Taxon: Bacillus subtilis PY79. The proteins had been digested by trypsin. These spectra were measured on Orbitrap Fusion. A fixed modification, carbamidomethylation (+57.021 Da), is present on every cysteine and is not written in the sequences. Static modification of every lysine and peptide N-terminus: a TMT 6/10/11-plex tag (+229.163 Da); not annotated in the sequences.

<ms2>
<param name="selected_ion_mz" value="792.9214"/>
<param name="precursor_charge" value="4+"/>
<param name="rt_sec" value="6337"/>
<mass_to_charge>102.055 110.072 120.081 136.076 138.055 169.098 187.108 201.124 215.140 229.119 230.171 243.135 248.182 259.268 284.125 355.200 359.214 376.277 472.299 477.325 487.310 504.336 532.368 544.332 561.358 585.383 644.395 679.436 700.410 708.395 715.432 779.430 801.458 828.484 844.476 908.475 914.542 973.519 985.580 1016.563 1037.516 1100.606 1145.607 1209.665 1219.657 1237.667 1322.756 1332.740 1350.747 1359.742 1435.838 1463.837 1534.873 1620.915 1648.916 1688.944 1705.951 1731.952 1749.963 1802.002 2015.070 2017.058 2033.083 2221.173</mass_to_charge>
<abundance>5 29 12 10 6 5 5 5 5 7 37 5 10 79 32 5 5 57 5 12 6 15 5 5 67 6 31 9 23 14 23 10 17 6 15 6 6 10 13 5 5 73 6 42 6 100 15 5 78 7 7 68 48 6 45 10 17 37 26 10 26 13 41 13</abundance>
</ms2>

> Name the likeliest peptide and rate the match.
* ELLN[Deamidated]TLADHLLANTPADVEEAM[Oxidation]GQK: 0.99

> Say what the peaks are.
102.055,imm. E
110.072,imm. H
169.098,internal PA
201.124,internal LN[Deamidated]-CO
215.140,internal TL
229.119,internal LN[Deamidated]
230.171,tag ion
284.125,internal PAD
359.214,b1+
376.277,y1+
472.299,b2+
487.310,y2-NH3+
504.336,y2+
544.332,y3-NH3+
561.358,y3+
585.383,b3+
644.395,y4-CH4SO+
700.410,b4+
708.395,y4+
715.432,y5-CH4SO+
779.430,y5+
801.458,b5+
844.476,y6-CH4SO+
908.475,y6+
914.542,b6+
973.519,y7-CH4SO+
985.580,b7+
1037.516,y7+
1100.606,b8+
1209.665,a9+
1219.657,b9-H2O+
1237.667,b9+
1322.756,a10+
1332.740,b10-H2O+
1350.747,b10+
1435.838,a11+
1463.837,b11+
1534.873,b12+
1620.915,a13+
1648.916,b13+
1731.952,b14-H2O+
1749.963,b14+
2015.070,b17-H2O+
2033.083,b17+

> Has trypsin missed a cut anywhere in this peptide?
Zero missed sites.

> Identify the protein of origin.
Elongation factor Ts (tsf, P80700), residues 90 to 114.

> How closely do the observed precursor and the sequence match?
Referenced to the computed m/z of 792.9179, the error is +4.4 ppm.

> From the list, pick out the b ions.
b1, b2, b3, b4, b5, b6, b7, b8, b9, b10, b11, b12, b13, b14 and b17.